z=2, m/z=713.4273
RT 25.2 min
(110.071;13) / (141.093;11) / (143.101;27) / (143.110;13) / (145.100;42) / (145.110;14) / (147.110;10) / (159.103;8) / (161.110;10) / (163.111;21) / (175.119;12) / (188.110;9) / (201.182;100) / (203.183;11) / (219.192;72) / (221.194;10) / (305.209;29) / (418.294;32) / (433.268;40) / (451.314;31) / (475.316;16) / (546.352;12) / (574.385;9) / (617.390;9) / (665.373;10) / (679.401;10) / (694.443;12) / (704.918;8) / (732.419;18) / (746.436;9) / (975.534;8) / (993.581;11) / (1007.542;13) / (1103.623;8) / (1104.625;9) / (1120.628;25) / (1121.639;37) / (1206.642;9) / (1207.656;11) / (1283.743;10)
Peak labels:
mz,ion
305.209,cleaved tag
433.268,b1
451.314,y1
546.352,b2
617.390,b3
704.918,parent-17(2+)
732.419,b4
975.534,b7
993.581,y7
Best match: (itraq8)-QLADATAK(itraq8)
How sure: 0.99
Modified residues: an iTRAQ 8-plex tag on the N-terminus and an iTRAQ 8-plex tag on K8; Molecular formula: C48[13C]14H108N16[15N]2O19; Calculated mass: 1424.8449 Da; Matched intensity: 22%; Bonds covered: 5 of 7; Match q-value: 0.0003; Protein: Talin-1 (C7M84_017128, A0A423SL60); Residues: 580-587; Organism: Penaeus vannamei; Measured neutral mass: 1424.840 Da; Residues the ladder does not order: A5-A7

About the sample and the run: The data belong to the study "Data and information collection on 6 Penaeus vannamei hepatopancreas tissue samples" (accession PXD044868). Source species: Penaeus vannamei. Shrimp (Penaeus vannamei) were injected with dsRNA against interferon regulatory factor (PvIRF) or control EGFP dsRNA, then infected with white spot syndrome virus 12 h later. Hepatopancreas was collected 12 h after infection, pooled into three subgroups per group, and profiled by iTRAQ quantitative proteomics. Sample conditions: material: hepatopancreas; treatment: white spot syndrome virus infection; time: 12 h post infection. Enzymatic digestion was performed using trypsin. MS instrument: Q Exactive HF.